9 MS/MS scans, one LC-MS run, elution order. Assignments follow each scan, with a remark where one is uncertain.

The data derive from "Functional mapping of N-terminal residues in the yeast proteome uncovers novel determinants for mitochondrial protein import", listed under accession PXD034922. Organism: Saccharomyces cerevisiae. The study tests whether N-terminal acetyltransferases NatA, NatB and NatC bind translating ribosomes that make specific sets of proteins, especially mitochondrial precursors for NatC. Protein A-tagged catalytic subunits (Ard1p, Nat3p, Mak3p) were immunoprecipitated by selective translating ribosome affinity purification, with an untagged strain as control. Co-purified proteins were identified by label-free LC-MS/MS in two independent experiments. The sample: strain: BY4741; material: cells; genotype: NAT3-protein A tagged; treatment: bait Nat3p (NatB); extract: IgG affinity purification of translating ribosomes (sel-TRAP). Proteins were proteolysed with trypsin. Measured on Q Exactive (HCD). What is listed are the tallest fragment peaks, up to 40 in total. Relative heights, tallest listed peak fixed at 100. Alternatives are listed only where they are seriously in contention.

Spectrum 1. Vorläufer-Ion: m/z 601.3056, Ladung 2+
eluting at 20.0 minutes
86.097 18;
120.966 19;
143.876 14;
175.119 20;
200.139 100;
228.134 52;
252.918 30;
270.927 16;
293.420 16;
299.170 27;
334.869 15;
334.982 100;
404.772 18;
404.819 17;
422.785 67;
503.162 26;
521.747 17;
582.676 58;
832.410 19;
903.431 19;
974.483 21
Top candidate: NLAATTFNGHR (prob. 90%)
Neutral mass: 1200.597 Da
Order not fixed by the main ion series: N1-L2, T5-H10
Annotated peaks: 175.119 is y1+; 832.410 is y7+; 903.431 is y8+; 974.483 is y9+; 228.134 is b2+; 299.170 is b3+; 200.139 is a2+; 86.097 is L/I immonium

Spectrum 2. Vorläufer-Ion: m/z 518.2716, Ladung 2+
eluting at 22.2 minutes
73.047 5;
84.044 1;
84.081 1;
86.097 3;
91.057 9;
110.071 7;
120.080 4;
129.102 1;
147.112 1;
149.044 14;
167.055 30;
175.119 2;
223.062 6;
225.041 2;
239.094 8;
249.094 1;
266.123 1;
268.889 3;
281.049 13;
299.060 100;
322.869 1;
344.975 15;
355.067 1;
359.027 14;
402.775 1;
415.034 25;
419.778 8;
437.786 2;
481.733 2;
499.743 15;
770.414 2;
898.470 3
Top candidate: HQYGVYIR (prob. 90%)
Neutral mass: 1034.529 Da
Order not fixed by the main ion series: Y3-I7
Annotated peaks: 175.119 is y1+; 770.414 is y6+; 898.470 is y7+; 266.123 is b2+; 249.094 is b2-NH3+; 84.044 is Q-NH3 immonium; 86.097 is L/I immonium; 110.071 is H immonium

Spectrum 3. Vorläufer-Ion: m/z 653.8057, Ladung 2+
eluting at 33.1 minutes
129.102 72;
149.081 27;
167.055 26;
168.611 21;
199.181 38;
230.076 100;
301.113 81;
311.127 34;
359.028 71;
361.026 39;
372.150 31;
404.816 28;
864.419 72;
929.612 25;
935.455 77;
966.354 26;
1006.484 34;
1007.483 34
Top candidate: NDAAAETMNTLR (prob. 90%)
Neutral mass: 1305.597 Da
Order not fixed by the main ion series: N1-D2, E6-R12
Annotated peaks: 864.419 is y7+; 935.455 is y8+; 1006.484 is y9+; 230.076 is b2+; 301.113 is b3+; 372.150 is b4+; 1007.483 is y9+ 13C

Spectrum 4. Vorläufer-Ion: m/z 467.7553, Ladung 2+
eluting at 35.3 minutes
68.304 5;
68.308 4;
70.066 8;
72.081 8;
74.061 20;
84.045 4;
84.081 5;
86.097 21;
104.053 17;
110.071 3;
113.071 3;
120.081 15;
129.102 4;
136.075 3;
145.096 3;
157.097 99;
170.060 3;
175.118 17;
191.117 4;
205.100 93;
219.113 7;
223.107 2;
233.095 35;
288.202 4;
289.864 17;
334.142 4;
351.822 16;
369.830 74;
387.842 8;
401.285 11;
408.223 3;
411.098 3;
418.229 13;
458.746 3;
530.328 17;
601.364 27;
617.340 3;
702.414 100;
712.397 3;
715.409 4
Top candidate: TMTAEILR (prob. 99%)
Neutral mass: 933.496 Da
Order not fixed by the main ion series: T1-M2
Annotated peaks: 175.118 is y1+; 288.202 is y2+; 401.285 is y3+; 530.328 is y4+; 601.364 is y5+; 702.414 is y6+; 233.095 is b2+; 334.142 is b3+; 408.223 is y7-H2O++; 74.061 is a1+; 205.100 is a2+; 458.746 is prec-H2O++; 84.045 is E-H2O immonium; 86.097 is L/I immonium; 104.053 is M immonium

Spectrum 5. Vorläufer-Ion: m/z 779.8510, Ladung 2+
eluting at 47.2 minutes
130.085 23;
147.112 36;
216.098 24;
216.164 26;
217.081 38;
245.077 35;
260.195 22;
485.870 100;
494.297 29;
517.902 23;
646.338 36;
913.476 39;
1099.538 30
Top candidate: DENTGESQGFAYLK (prob. 90%)
Neutral mass: 1557.687 Da
Order not fixed by the main ion series: D1-E2, N3-T4, G5-E6, S7-F10, A11-Y12
Annotated peaks: 147.112 is y1+; 260.195 is y2+; 494.297 is y4+; 913.476 is y8+; 1099.538 is y10+; 245.077 is b2+; 130.085 is y1-NH3+; 217.081 is a2+; 216.098 is internal NT

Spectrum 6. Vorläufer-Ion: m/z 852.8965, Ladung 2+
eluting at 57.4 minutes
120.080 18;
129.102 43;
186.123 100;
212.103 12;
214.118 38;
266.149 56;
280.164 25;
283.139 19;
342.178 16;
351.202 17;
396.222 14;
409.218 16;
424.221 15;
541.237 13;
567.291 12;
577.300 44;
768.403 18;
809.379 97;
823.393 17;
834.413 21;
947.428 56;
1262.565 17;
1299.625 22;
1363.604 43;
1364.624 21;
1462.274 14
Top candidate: NVQTDSLDYM(+15.99)IFSR (prob. 90%)
Neutral mass: 1703.778 Da
Order not fixed by the main ion series: N1-V2, D5-L7, D8-I11, F12-R14
Annotated peaks: 409.218 is y3+; 947.428 is y7+; 1262.565 is y10+; 1363.604 is y11+; 214.118 is b2+; 342.178 is b3+; 768.403 is y6-CH4SO+; 1299.625 is y11-CH4SO+; 186.123 is a2+; 120.080 is F immonium

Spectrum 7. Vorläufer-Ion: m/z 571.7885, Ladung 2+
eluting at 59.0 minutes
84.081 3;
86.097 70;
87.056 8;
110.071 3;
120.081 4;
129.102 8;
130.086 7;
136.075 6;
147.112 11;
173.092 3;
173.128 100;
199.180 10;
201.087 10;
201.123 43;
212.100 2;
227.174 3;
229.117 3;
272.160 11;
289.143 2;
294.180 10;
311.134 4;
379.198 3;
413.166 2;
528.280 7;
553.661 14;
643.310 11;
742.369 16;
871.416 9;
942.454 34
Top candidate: SLAEVDSFFK (prob. 99%)
Neutral mass: 1141.562 Da
Order not fixed by the main ion series: S1-L2, S7-F8
Annotated peaks: 147.112 is y1+; 294.180 is y2+; 528.280 is y4+; 643.310 is y5+; 742.369 is y6+; 871.416 is y7+; 942.454 is y8+; 201.123 is b2+; 272.160 is b3+; 129.102 is y1-H2O+; 130.086 is y1-NH3+; 173.128 is a2+; 173.092 is internal AE-CO; 201.087 is internal AE; 229.117 is internal EV; 84.081 is K-NH3 immonium; 86.097 is L/I immonium; 120.081 is F immonium

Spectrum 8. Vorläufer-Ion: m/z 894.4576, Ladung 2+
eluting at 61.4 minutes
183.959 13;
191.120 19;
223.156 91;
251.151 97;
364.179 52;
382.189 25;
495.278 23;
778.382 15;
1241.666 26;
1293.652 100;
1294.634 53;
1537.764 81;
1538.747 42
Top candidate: HIMLPELYDIADTTR (prob. 60%); else something unlisted (prob. 40%)
Neutral mass: 1786.901 Da
Annotated peaks: 1293.652 is y11+; 1537.764 is y13+; 251.151 is b2+; 382.189 is b3+; 495.278 is b4+; 364.179 is b3-H2O+; 223.156 is a2+

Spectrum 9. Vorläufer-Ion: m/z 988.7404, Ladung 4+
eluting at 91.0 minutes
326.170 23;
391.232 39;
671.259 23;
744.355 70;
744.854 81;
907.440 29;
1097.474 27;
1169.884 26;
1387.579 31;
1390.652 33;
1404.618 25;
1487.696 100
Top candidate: TPTTVSEQNTEESIIADLPLPDLPPESPTEFPDPFK (prob. 60%); else something unlisted (prob. 40%)
Neutral mass: 3950.932 Da
Annotated peaks: 391.232 is y3+; 1390.652 is y12+; 1487.696 is y13+; 744.355 is y13++; 1404.618 is b13+; 1387.579 is b13-NH3+; 326.170 is internal DLP; 744.854 is y13++ 13C